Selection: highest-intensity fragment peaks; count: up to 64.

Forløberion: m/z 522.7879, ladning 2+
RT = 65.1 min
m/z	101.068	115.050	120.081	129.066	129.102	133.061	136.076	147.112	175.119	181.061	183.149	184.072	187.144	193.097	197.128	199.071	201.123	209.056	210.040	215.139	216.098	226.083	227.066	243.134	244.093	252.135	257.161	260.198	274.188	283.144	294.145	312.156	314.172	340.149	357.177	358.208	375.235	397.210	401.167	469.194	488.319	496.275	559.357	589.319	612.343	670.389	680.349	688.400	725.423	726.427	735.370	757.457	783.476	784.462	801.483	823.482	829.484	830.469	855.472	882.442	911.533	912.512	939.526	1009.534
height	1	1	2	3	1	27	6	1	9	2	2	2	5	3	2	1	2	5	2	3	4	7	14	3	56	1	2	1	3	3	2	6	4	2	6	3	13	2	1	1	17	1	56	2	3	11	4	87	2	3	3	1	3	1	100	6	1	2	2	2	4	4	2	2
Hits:
1) DQLEALTVR | 99%
Modified residues: none; Molecular formula: C44H77N13O16; Calculated monoisotopic mass: 1043.5611 Da; Protein match: Malate dehydrogenase (g.17591, A0A1B6F1E5); Neutral mass: 1043.561 Da; Order not shown by the fragments: D1-Q2
Fragment annotation:
175.12: y1
274.19: y2
375.24: y3
488.32: y4
559.36: y5
688.40: y6
801.48: y7
244.09: b2
357.18: b3
257.16: y2-NH3
358.21: y3-NH3
670.39: y6-H2O
783.48: y7-H2O
784.46: y7-NH3
911.53: y8-H2O
912.51: y8-NH3
226.08: b2-H2O
227.07: b2-NH3
340.15: b3-NH3
469.19: b4-NH3
216.10: a2
187.14: LT-CO internal
197.13: LT-H2O internal
201.12: TV internal
215.14: LT internal
243.13: LE internal
314.17: LEA internal

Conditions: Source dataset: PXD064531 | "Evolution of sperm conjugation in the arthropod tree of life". Experimental condition: organism: Cuerna striata; material: spermatostyles (pooled from several males); extract: SDS-PAGE gel slice, in-gel tryptic digest; fraction: gel slice 3. The protein sample was treated with trypsin for digestion. Spectra from Orbitrap Fusion Lumos.